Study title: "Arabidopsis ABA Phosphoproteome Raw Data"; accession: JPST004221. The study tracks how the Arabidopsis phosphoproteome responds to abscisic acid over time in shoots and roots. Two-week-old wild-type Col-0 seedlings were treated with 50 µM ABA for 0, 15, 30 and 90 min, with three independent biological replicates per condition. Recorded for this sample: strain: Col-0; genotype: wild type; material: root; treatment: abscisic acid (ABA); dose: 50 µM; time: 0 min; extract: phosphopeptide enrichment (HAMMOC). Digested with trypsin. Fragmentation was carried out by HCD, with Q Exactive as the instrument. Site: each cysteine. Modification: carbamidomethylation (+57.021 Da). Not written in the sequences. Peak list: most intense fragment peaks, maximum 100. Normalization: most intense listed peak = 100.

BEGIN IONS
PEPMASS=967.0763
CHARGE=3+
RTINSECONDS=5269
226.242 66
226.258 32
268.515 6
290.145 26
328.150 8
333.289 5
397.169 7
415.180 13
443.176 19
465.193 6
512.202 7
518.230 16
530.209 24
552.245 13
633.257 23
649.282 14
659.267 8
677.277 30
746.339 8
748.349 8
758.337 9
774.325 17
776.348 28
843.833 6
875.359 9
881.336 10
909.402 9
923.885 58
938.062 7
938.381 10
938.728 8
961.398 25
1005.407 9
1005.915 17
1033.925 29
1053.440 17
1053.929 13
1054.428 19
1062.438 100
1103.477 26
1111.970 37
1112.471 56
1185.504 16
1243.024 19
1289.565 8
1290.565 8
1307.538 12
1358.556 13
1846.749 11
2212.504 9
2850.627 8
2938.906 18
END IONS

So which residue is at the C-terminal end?
Arginine, written R.

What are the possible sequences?
SPTEDFVGGYPSDEEWHGYIN[Deamidated]NNDR (0.90) / SPTEDFVGGYPSDEEWHGYINNN[Deamidated]DR (0.05)

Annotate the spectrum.
1062.438  y18(2+)
923.885  y15(2+)
1112.471  y19(2+)+i
1111.970  y19(2+)
677.277  b6
1033.925  y17(2+)
776.348  b7
290.145  y2
1103.477  y9
961.398  parent-NH3(3+)
530.209  b5
633.257  y5
443.176  internal PTED
1054.428  y18-NH3(2+)+i
1243.024  y21(2+)
1053.440  b10
1005.915  y16(2+)+i
774.325  y12(2+)
1185.504  y20(2+)
518.230  y4
649.282  a6
415.180  b4
1053.929  y18-NH3(2+)
552.245  y9(2+)
1307.538  y22(2+)
1846.749  y15
1005.407  y16(2+)
758.337  b7-H2O
875.359  y14(2+)
909.402  y7
748.349  a7
1290.565  y10+i
746.339  y6
1289.565  y10
659.267  b6-H2O
328.150  internal PTE
512.202  b5-H2O
938.062  y24(3+)
397.169  b4-H2O